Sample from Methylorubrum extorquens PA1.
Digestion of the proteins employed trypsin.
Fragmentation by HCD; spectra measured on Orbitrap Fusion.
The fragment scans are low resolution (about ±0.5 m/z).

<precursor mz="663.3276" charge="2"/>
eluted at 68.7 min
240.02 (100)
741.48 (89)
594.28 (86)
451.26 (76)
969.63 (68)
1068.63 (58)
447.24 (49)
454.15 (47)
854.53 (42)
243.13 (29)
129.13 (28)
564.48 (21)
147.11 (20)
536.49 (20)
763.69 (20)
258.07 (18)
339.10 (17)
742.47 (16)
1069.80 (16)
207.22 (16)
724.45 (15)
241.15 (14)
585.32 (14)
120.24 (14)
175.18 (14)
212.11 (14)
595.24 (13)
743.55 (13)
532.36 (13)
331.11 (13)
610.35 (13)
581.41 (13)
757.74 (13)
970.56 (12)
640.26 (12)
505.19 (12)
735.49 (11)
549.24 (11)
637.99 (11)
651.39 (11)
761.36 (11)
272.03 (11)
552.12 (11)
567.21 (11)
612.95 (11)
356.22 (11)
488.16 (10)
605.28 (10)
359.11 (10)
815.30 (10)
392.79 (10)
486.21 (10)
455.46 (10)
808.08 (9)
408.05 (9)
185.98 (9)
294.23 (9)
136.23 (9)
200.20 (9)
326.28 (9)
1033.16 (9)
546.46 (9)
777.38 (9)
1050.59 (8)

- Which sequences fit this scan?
  EQVDLFFGTNR (0.99)

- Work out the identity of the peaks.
  175.18: y1
447.24: y4
594.28: y5
741.48: y6
854.53: y7
969.63: y8
1068.63: y9
258.07: b2
585.32: b5
1050.59: y9-H2O
454.15: b4-H2O
120.24: imm. F
595.24: y5 M+1
742.47: y6 M+1
970.56: y8 M+1
1069.80: y9 M+1

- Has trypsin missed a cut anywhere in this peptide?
  None were missed.

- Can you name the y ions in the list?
  y1, y4, y5, y6, y7, y8 and y9.